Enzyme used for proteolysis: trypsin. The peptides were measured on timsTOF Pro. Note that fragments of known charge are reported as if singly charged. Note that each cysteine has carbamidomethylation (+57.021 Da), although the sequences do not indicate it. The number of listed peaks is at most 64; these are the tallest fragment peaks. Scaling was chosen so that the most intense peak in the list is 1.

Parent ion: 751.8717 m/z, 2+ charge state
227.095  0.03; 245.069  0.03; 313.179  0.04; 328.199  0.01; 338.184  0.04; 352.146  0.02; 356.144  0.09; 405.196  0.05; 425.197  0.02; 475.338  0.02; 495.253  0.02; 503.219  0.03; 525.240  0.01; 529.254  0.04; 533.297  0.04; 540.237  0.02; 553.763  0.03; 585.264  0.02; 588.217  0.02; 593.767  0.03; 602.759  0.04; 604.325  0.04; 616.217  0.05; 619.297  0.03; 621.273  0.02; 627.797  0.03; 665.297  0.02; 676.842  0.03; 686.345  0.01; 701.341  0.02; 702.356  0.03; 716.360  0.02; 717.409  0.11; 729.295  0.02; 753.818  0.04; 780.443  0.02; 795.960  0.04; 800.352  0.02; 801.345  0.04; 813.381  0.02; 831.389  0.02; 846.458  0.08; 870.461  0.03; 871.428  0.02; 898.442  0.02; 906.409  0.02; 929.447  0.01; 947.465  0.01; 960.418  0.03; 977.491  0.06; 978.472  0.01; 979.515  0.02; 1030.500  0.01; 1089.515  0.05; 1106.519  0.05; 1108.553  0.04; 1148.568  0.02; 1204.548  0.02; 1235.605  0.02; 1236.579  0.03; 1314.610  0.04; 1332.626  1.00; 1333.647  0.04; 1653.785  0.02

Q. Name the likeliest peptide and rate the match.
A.
- AVPEEMELAKEEK, probability 99%

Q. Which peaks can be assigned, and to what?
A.
ion	m/z
y3	405.196
y4	533.297
y5	604.325
y6	717.409
y7	846.458
y8	977.491
y9	1106.519
y9(2+)	553.763
y10	1235.605
y11	1332.626
y12(2+)	716.360
y9-17	1089.515
y11-18	1314.610
int PEE	356.144

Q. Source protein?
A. Dihydropyrimidine dehydrogenase [NADP(+)] (Dpyd, Q8CHR6), residues 372 to 384.